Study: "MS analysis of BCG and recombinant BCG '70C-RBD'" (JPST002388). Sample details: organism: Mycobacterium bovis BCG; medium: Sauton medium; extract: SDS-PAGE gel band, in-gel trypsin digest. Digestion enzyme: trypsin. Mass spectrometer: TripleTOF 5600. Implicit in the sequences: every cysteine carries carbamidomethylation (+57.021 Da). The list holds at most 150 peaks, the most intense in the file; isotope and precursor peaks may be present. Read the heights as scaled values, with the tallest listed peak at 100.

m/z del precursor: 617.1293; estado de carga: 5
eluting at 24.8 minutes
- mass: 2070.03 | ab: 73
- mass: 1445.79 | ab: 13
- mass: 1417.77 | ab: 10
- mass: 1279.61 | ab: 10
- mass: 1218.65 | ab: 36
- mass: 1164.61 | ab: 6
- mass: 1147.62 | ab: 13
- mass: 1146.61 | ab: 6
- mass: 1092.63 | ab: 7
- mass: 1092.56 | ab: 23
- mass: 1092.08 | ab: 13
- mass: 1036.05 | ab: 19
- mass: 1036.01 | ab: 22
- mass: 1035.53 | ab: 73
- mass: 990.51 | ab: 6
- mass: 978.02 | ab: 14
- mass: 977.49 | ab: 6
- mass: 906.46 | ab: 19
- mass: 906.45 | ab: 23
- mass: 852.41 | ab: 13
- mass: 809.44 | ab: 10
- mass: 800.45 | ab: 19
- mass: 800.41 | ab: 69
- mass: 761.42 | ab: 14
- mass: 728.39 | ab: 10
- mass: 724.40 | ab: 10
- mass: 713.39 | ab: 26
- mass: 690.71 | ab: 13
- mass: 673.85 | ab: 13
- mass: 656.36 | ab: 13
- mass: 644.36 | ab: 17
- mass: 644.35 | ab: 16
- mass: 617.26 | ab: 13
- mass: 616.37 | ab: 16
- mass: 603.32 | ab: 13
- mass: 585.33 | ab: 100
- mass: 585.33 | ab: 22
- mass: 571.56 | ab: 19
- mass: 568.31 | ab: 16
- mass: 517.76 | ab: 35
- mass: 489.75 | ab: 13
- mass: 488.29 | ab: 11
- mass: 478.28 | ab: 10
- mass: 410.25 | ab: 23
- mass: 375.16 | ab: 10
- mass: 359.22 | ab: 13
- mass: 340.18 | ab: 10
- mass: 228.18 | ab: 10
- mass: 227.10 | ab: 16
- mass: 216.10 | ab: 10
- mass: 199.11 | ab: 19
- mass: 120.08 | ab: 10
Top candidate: RVPGPHFDAGIAGAVLHSTADLVSGAPELAR
Assignment confidence: firm, 99%
Alternative assignments: none in contention
Chemical formula: C136H217N41O41 | Calculated monoisotopic mass: 3080.6156 Da | Precursor mass error: -1.8 ppm | Matched intensity: 72% | Bonds covered: 17 of 30 | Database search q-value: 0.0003 | Neutral mass: 3080.610 Da | Stretches of unproven order: R1-G4, P5-H6, F7-D8, G13-A14, L16-A20, E28-R31
Assignments:
488.29	y4
585.33	y5 +P
656.36	y6 +A
713.39	y7 +G
800.41	y8 +S
410.25	b4
644.36	b6 +PH
906.46	b8 +FD
977.49	b9 +A
517.76	b10^2+ +G
1147.62	b11 +I
1218.65	b12 +A
673.85	b14^2+ +GA
1445.79	b15 +V
978.02	b20^2+
2070.03	b21 +D
1035.53	b21^2+
690.71	b21^3+
1092.08	b22^2+ +L
728.39	b22^3+
761.42	b23^3+ +V
809.44	b25^3+ +SG
568.31	y5-NH3
1279.61	y26-NH3^2+
120.08	b2-NH3^2+
228.18	a2
616.37	a6
1417.77	a15
199.11	internal PE-CO
216.10	internal SGA
227.10	internal PE
340.18	internal PEL